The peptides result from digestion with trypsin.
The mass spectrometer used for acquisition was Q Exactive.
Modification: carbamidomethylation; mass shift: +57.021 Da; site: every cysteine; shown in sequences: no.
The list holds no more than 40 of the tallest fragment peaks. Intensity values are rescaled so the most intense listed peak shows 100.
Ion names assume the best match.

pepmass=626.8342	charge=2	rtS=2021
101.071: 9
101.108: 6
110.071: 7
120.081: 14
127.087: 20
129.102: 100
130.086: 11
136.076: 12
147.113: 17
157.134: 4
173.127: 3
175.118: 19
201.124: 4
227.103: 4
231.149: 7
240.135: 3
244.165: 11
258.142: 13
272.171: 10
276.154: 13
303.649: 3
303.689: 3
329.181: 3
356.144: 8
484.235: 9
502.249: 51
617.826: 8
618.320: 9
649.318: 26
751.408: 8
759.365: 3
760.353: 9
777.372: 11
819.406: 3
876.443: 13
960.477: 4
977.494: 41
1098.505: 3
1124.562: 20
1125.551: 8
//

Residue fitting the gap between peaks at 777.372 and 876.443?
A difference of 99.071 is observed; it matches valine (V), residue mass 99.068.

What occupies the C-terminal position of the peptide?
Lysine, symbol K.

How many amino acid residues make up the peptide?
10 residues in total.

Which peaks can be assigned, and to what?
{"y(1)-H2O": 129.10, "y(4)": 502.25, "b(8)": 977.49, "y(5)": 649.32, "y(9)": 1124.56, "y(1)": 147.11, "imm(F)": 120.08, "y(2)-H2O": 258.14, "y(2)": 276.15, "y(7)": 876.44, "y(1)-NH3": 130.09, "y(6)": 777.37, "p-NH3 2+": 618.32, "imm(Q)": 101.07, "y(6)-NH3": 760.35, "y(4)-H2O": 484.24, "b(6)": 751.41, "internal PEE": 356.14, "p-H2O 2+": 617.83, "a(1)": 101.11, "internal TV": 201.12, "b(8)-NH3": 960.48, "internal PE": 227.10, "internal TV-CO": 173.13, "y(6)-H2O": 759.37, "internal TVQ": 329.18}

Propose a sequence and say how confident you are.
KFTVQFPEEK, probability 0.99